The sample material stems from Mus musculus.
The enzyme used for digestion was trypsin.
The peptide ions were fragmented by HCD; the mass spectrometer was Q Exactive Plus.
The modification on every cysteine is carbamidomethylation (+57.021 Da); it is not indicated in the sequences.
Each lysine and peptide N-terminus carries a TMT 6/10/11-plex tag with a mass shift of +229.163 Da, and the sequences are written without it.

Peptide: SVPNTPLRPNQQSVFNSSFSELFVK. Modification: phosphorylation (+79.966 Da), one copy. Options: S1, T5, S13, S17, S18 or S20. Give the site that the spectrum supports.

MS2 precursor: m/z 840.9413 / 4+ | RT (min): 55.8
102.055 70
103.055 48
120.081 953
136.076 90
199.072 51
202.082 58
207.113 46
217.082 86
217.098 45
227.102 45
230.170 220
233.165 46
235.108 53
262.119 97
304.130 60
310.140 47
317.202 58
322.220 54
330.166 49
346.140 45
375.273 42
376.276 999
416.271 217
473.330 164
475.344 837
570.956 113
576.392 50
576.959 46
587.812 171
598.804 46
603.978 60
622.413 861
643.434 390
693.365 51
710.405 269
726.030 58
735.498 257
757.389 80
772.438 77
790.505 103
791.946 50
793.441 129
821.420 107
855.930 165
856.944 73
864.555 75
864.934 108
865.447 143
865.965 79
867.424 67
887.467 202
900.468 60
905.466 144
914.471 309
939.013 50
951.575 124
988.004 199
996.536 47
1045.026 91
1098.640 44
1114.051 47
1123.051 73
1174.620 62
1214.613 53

The modification sits at T5, so the peptide is SVPNT[Phospho]PLRPNQQSVFNSSFSELFVK. Ion(s) b1 at 317.202 and b2 at 416.271: match for T5, no match for S1. T5, not S13, is consistent with b8^2+ at 587.812, b11^2+ at 757.389 and b12^2+ at 821.420. Ion(s) b8^2+ at 587.812, b14^2+ at 914.471 and b15^2+ at 988.004: match for T5, no match for S17.

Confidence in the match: very high
Peaks accounted for: 376.276 is y1 | 475.344 is y2 | 622.413 is y3 | 735.498 is y4 | 951.575 is y6 | 1098.640 is y7 | 317.202 is b1 | 416.271 is b2 | 1174.620 is b8 | 587.812 is b8^2+ | 693.365 is b10^2+ | 757.389 is b11^2+ | 821.420 is b12^2+ | 864.934 is b13^2+ | 914.471 is b14^2+ | 988.004 is b15^2+ | 1045.026 is b16^2+ | 710.405 is b5-98 | 772.438 is b12-98^2+ | 855.930 is b13-18^2+ | 905.466 is b14-18^2+ | 939.013 is b15-98^2+ | 1123.051 is b18-18^2+ | 199.072 is internal SE-18 | 202.082 is internal NS | 207.113 is internal SF-28 | 217.082 is internal SE | 217.098 is internal SF-18 | 235.108 is internal SF | 262.119 is internal FN | 330.166 is internal SEL | 102.055 is imm(E) | 120.081 is imm(F) | 230.170 is cleaved tag